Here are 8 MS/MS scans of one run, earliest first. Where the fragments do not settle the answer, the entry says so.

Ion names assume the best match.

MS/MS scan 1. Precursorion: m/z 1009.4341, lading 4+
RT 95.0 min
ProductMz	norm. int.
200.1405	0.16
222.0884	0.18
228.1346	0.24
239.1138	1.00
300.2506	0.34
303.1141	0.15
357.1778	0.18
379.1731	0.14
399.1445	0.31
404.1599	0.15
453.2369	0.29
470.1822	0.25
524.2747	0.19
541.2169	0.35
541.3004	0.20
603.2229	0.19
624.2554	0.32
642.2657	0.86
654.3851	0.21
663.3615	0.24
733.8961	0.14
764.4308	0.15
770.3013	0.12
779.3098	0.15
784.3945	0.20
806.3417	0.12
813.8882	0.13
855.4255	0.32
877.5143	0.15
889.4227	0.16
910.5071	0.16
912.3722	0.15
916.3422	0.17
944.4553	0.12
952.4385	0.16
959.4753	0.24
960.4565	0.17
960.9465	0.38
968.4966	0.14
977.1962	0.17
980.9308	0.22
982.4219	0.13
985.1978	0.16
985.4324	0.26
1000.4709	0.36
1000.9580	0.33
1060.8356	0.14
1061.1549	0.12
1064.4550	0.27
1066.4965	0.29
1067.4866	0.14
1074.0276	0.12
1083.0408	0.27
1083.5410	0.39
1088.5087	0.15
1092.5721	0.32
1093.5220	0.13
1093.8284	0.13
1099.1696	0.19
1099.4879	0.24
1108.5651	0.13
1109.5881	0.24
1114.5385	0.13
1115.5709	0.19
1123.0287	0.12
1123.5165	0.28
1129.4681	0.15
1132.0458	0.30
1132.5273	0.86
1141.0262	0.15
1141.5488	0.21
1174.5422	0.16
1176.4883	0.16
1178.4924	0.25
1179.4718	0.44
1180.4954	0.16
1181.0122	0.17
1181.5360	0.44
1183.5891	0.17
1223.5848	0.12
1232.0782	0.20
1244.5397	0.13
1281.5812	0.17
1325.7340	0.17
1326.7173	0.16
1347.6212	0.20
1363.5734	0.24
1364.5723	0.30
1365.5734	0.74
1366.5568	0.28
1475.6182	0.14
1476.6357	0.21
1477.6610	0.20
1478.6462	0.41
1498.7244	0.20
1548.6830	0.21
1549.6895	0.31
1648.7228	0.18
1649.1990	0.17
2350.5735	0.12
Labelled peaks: b2 at 239.1138, internal C(cam)AA at 303.1141, internal ATPS at 357.1778, b3 at 399.1445, internal C(cam)AAT at 404.1599, b4 at 470.1822, b5 at 541.2169, internal PSSSED at 603.2229, b6-H2O at 624.2554, b6 at 642.2657, y11^2 at 663.3615, y6 at 764.4308, b15-H2O^2 at 779.3098, y7 at 877.5143, y16-H2O^2 at 944.4553, b10-H2O at 982.4219, y19-H3PO4^2 at 1088.5087, y29^3 at 1099.4879, b11 at 1129.4681, y20-H3PO4^2 at 1132.0458, y20^2 at 1181.0122, y22-H3PO4^2 at 1232.0782, y11 at 1325.7340, y29^2 at 1648.7228
Putative peptide: THC(cam)AATPSSSEDTETVSNS(ph)SEGRAS(ph)PHDVLETIFVR
Chance of being right: 35%
Runners-up: THC(cam)AATPSSSEDTETVSNSS(ph)EGRAS(ph)PHDVLETIFVR - 30%; THC(cam)AATPSSSEDTETVSNS(ph)S(ph)EGRASPHDVLETIFVR - 10%; anything else - 25%
Too few site-determining ions to place the modification firmly.

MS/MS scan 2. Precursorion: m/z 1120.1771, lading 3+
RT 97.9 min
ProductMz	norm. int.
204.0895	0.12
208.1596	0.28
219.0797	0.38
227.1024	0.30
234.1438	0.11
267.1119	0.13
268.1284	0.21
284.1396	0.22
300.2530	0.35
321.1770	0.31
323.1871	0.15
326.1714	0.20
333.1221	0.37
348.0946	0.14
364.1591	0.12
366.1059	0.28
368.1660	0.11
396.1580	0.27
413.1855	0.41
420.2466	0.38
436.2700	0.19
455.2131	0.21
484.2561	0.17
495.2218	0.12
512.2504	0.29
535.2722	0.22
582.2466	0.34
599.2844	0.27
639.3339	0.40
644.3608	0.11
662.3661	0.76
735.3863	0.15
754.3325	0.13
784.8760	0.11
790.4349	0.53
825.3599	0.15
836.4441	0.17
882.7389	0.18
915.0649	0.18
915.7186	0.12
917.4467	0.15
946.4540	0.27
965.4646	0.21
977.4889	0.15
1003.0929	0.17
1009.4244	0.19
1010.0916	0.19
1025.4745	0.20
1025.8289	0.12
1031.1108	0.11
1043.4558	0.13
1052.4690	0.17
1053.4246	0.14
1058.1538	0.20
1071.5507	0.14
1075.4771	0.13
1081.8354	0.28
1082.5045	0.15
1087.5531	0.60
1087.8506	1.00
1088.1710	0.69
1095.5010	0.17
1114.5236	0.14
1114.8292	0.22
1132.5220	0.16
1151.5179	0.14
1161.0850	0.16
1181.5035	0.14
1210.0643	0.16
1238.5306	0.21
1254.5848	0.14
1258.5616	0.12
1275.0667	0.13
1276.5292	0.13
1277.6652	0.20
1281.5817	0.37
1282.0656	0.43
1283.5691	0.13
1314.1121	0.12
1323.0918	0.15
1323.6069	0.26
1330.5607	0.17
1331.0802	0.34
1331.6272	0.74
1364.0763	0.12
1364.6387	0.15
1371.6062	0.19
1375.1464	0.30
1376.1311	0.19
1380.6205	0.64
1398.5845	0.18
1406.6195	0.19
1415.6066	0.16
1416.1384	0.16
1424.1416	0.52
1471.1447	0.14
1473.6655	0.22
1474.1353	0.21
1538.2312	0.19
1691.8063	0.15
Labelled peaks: y2 at 234.1438, b2 at 284.1396, y3 at 321.1770, internal PEV at 326.1714, b3 at 413.1855, y4 at 420.2466, a4 at 484.2561, b4 at 512.2504, y5 at 535.2722, b5 at 599.2844, y12^2 at 639.3339, y7 at 735.3863, y8 at 836.4441, y18-H3PO4^2 at 946.4540, y9 at 965.4646, y29^3 at 1058.1538, y20^2 at 1095.5010, b10-H2O at 1151.5179, y22-H3PO4^2 at 1161.0850, y22^2 at 1210.0643, b11-H2O at 1238.5306, y23-H2O^2 at 1258.5616, y12 at 1277.6652, y24-H2O^2 at 1323.0918, y25-H3PO4^2 at 1331.6272, y25-H2O^2 at 1371.6062, y26-H3PO4^2 at 1375.1464, y25^2 at 1380.6205, y26-NH3^2 at 1415.6066, y26^2 at 1424.1416, y27^2 at 1473.6655, y16-H3PO4 at 1691.8063
Putative peptide: WPEVSPEDTQSLSLSEES(ph)PSKETSLDVSSK
Chance of being right: 75%
Runners-up: WPEVSPEDTQSLSLS(ph)EESPSKETSLDVSSK - 15%; WPEVSPEDTQSLS(ph)LSEESPSKETSLDVSSK - 5%
Too few site-determining ions to place the modification firmly.
Taxon: Homo sapiens

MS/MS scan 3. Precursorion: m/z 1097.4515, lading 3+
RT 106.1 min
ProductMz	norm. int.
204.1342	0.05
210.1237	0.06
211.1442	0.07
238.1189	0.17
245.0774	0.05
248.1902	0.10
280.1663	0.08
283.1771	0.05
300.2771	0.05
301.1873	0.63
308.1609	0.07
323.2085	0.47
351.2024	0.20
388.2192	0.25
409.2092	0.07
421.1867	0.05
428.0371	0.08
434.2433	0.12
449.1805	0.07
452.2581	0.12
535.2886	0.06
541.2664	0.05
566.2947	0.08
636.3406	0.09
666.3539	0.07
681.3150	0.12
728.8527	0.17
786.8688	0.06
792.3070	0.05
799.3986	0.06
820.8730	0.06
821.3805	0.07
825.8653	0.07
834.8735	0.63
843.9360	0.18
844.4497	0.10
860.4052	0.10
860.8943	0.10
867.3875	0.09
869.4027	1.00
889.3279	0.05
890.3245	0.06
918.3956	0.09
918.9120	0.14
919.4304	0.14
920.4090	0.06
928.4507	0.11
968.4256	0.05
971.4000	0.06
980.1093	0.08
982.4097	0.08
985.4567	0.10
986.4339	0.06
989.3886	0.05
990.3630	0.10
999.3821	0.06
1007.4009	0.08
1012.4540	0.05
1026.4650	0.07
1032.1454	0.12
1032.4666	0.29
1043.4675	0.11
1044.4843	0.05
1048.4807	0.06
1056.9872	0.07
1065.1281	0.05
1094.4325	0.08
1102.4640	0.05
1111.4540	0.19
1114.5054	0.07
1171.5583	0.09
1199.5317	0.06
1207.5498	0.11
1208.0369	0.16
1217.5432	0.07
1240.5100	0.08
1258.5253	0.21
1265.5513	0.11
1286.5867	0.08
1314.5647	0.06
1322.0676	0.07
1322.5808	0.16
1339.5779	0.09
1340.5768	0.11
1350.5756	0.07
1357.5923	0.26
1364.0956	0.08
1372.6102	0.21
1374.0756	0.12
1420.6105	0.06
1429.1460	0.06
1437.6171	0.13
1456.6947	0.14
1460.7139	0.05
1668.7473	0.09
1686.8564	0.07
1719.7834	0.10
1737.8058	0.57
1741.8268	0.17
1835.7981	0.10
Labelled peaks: y2 at 204.1342, internal PI at 211.1442, b3-H3PO4 at 238.1189, internal ED at 245.0774, y3-H2O at 283.1771, y3 at 301.1873, b4-H3PO4 at 351.2024, y4 at 388.2192, a4 at 421.1867, b4 at 449.1805, y5 at 535.2886, b6-H3PO4 at 566.2947, y6 at 636.3406, b7-H3PO4 at 681.3150, y13^2 at 728.8527, y7 at 799.3986, y15-H3PO4^2 at 820.8730, y15-H3PO4^2 M+1 at 821.3805, b9-H3PO4 at 867.3875, y16-H3PO4^2 at 869.4027, y16^2 at 918.3956, y8 at 928.4507, b10-H3PO4 at 982.4097, y9 at 1043.4675, y19-H3PO4^2 at 1056.9872, b11-H3PO4 at 1111.4540, y20-H3PO4^2 at 1114.5054, y10 at 1171.5583, y22-H3PO4^2 at 1207.5498, b12-H3PO4 at 1258.5253, y11 at 1286.5867, y24-H3PO4^2 at 1322.0676, y24-H3PO4^2 M+1 at 1322.5808, b13-H3PO4 at 1357.5923, y25-H3PO4^2 at 1372.6102, y26-H3PO4^2 at 1429.1460, y13 at 1456.6947, y16-H3PO4 at 1737.8058
Putative peptide: AS(ph)PITNDGEDEFVPS(ph)DGLDKDEYTFSPGK
Chance of being right: 99%
Calculated mass: 3289.3265 Da; Precursor mass error: +1.9 ppm; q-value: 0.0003; Taxon: Homo sapiens

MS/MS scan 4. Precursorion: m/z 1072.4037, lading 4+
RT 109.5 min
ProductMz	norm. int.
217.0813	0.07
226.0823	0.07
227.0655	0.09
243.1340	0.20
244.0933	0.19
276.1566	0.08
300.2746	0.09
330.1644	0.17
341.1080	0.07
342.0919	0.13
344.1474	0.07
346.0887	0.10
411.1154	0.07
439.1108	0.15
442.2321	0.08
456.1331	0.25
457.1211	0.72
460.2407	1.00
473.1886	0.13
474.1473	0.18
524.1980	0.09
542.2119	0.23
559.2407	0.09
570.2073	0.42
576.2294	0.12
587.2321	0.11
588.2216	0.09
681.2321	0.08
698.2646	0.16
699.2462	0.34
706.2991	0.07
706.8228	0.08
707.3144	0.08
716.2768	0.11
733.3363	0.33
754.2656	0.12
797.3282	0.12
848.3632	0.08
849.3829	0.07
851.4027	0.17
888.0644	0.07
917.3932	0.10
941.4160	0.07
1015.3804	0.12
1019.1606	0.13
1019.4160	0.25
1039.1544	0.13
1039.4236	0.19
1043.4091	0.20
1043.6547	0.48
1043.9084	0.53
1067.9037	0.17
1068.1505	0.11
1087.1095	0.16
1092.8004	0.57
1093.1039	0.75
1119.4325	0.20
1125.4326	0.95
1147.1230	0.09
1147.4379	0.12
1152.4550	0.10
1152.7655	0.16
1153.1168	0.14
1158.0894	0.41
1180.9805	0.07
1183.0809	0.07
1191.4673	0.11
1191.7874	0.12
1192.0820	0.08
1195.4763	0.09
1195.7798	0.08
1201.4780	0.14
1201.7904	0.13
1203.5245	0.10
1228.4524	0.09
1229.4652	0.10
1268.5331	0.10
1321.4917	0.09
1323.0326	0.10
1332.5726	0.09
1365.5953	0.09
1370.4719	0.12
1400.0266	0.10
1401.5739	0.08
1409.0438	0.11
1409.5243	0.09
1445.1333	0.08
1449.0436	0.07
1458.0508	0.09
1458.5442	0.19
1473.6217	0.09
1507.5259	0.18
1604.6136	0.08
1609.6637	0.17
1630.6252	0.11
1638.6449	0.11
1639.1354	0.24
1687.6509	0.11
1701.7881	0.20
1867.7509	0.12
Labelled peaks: b2-H2O at 226.0823, b2-NH3 at 227.0655, b2 at 244.0933, y2 at 276.1566, b3-H2O at 341.1080, b3-NH3 at 342.0919, internal DDL at 344.1474, internal DDD at 346.0887, y4-H2O at 442.2321, b4-H2O at 456.1331, b4-NH3 at 457.1211, y4 at 460.2407, internal DDLE at 473.1886, b4 at 474.1473, a5 at 559.2407, b5-NH3 at 570.2073, internal PAYED at 576.2294, b5 at 587.2321, b6-H2O at 698.2646, b6-NH3 at 699.2462, b6 at 716.2768, y7 at 733.3363, y14-H3PO4^2 at 754.2656, b7-H2O at 797.3282, y8 at 848.3632, y9-H3PO4 at 917.3932, precursor-H2O^4 at 1067.9037, precursor-NH3^4 at 1068.1505, y29^3 at 1158.0894, y13-H3PO4 at 1370.4719, y24-H3PO4^2 at 1400.0266, b23-NH3^2 at 1401.5739, y14-H3PO4 at 1507.5259, y28-H3PO4^2 at 1639.1354, y29-H3PO4^2 at 1687.6509
Putative peptide: QDDDLEVPAYEDIFRDEEEDEEHS(ph)GNDS(ph)DGSEPSEK
Chance of being right: 85%
Runners-up: anything else - 15%
Calculated mass: 4285.5806 Da; Precursor mass error: +1.2 ppm; Taxon: Homo sapiens

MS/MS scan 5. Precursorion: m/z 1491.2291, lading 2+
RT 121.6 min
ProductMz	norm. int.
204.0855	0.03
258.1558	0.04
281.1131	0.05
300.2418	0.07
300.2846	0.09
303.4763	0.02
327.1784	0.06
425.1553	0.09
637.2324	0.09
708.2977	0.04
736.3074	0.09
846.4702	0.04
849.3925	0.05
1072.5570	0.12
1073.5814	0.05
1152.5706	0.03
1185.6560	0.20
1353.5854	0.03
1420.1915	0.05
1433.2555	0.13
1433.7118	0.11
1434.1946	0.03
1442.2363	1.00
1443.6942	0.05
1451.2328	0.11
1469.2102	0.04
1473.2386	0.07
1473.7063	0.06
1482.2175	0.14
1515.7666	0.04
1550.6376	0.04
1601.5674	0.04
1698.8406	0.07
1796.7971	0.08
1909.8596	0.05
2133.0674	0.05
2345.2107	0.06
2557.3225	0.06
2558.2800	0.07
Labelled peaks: b2 at 258.1558, b3-H3PO4 at 327.1784, b3 at 425.1553, b5 at 637.2324, b6 at 736.3074, y8 at 846.4702, b7 at 849.3925, y10 at 1072.5570, y11 at 1185.6560, b13 at 1353.5854, precursor-H3PO4^2 at 1442.2363, precursor-H2O^2 at 1482.2175, y14 at 1515.7666, b17-H3PO4 at 1698.8406, b17 at 1796.7971, b18 at 1909.8596, y21 at 2133.0674, y23 at 2345.2107, y25 at 2557.3225
Putative peptide: TRS(ph)PDVISSASTALSQDIPEIASEALSR
Chance of being right: 90%
Calculated mass: 2980.4390 Da; Precursor mass error: +1.5 ppm; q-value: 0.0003; Taxon: Homo sapiens

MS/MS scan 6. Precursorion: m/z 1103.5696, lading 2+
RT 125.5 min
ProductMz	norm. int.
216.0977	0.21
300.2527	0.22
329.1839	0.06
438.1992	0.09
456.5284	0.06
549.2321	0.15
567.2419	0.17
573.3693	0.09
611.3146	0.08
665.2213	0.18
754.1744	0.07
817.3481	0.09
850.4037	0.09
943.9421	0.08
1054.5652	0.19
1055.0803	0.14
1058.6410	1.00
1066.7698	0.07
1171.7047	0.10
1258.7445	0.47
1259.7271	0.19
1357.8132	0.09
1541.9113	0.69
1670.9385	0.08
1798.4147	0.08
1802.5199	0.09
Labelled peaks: b4-H3PO4 at 438.1992, b5-H3PO4 at 567.2419, y5 at 573.3693, b5 at 665.2213, b8-H3PO4 at 850.4037, precursor-H3PO4^2 at 1054.5652, y9 at 1058.6410, y10 at 1171.7047, y11 at 1258.7445, y12 at 1357.8132, y14 at 1541.9113, y15 at 1670.9385
Putative peptide: (pyro)-QKS(ph)EEPSVSIPFLQTALLR
Chance of being right: 90%
Calculated mass: 2205.1083 Da; Precursor mass error: +7.4 ppm; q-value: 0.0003; Taxon: Homo sapiens

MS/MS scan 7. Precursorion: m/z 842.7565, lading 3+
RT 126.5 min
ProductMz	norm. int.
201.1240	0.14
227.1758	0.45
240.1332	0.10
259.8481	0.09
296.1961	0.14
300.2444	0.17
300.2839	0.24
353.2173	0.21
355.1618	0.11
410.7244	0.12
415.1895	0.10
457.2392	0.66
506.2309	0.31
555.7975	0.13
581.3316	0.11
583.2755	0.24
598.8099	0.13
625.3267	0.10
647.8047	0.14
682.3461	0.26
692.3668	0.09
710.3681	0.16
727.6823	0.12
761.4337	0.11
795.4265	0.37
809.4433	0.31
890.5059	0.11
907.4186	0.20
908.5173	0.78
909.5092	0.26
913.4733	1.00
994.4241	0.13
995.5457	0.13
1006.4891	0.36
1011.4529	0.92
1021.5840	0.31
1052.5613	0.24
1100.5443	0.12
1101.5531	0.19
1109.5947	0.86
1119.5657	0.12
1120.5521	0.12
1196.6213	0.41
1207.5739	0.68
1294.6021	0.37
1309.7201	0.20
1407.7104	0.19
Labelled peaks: internal LS at 201.1240, b2 at 227.1758, b4-H3PO4 at 353.2173, y8-H3PO4^2 at 457.2392, y8^2 at 506.2309, b6-H3PO4 at 581.3316, y11^2 at 647.8047, b7-H3PO4 at 710.3681, y14-H3PO4^2 at 761.4337, b8-H3PO4 at 809.4433, b8 at 907.4186, b9-H3PO4 at 908.5173, y8-H3PO4 at 913.4733, y8-NH3 at 994.4241, b9 at 1006.4891, y8 at 1011.4529, b10-H3PO4 at 1021.5840, b10-H2O at 1101.5531, y10-H3PO4 at 1109.5947, b10 at 1119.5657, y11-H3PO4 at 1196.6213, y10 at 1207.5739, y11 at 1294.6021, y12-H3PO4 at 1309.7201
Putative peptide: LLGS(ph)LDEVVLLSPVPELRDSS(ph)K
Chance of being right: 55%
Runners-up: LLGS(ph)LDEVVLLSPVPELRDS(ph)SK - 35%
Too few site-determining ions to place the modification firmly.
Taxon: Homo sapiens

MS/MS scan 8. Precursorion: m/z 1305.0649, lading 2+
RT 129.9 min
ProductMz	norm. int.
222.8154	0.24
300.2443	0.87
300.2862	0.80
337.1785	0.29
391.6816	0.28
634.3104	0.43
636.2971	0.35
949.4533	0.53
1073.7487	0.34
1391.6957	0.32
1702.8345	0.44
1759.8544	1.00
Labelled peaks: y6 at 634.3104, y9 at 949.4533, y13 at 1391.6957, y16 at 1702.8345, y17 at 1759.8544
Putative peptide: LS(ph)SS(ph)DSIGPDVTDILSDIAEEASK
Chance of being right: 15%
Runners-up: LS(ph)S(ph)SDSIGPDVTDILSDIAEEASK - 15%; LSS(ph)S(ph)DSIGPDVTDILSDIAEEASK - 10%; LS(ph)SSDS(ph)IGPDVTDILSDIAEEASK - 5%; anything else - 55%
Too few site-determining ions to place the modification firmly.

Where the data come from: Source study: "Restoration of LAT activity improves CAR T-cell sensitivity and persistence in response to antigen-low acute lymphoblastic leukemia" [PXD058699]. Organism: Homo sapiens. The sample: strain: Jurkat (CD22BBz CAR clone) co-incubated with NALM6; material: cells; time: 15 min co-incubation; extract: phosphopeptides (TiO2 and Fe-NTA enrichment); fraction: high pH fraction 5. Protein cleavage by trypsin. MS2 spectra: HCD, acquired on Q Exactive HF-X.